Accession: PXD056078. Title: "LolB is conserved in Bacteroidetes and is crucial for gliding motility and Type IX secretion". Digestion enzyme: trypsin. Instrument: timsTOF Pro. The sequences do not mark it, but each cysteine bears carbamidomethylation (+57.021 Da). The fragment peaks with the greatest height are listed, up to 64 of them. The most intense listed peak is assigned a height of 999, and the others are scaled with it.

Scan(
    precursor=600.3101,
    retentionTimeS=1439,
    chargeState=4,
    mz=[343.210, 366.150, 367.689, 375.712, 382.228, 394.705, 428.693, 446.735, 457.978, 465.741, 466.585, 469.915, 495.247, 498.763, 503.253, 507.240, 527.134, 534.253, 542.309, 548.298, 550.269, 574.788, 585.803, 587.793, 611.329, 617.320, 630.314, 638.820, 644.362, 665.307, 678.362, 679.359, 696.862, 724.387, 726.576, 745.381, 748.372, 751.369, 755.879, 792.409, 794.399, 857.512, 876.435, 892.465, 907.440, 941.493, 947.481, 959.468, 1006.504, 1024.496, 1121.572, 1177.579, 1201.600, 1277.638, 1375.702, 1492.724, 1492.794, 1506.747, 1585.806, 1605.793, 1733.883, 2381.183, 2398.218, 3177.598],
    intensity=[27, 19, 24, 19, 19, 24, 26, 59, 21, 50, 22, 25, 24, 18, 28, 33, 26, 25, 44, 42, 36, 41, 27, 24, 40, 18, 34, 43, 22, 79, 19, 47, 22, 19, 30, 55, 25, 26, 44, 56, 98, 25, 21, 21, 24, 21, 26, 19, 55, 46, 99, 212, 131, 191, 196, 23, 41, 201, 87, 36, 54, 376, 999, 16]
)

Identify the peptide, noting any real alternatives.
NNHLADKVMVVGNVDNHHLSGK
P(correct): 99%

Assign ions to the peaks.
b3 366.150, b8++ 446.735, y9-NH3++ 495.247, b9-H2O++ 503.253, b5 550.269, b11++ 611.329, y12-NH3++ 630.314, y12++ 638.820, b6 665.307, y6 678.362, y13-H2O++ 679.359, b13++ 696.862, b21+++ 751.369, y7 792.409, y15-H2O++ 794.399, b8 892.465, y8 907.440, y9 1006.504, y11 1177.579, y13 1375.702, y14 1506.747, y15 1605.793, y16 1733.883

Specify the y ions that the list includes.
y6, y7, y8, y9, y11, y12, y13, y14, y15 and y16.

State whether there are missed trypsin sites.
Cleavage did not occur after K7; the total is 1.

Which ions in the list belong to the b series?
b3, b5, b6, b8, b11, b13 and b21.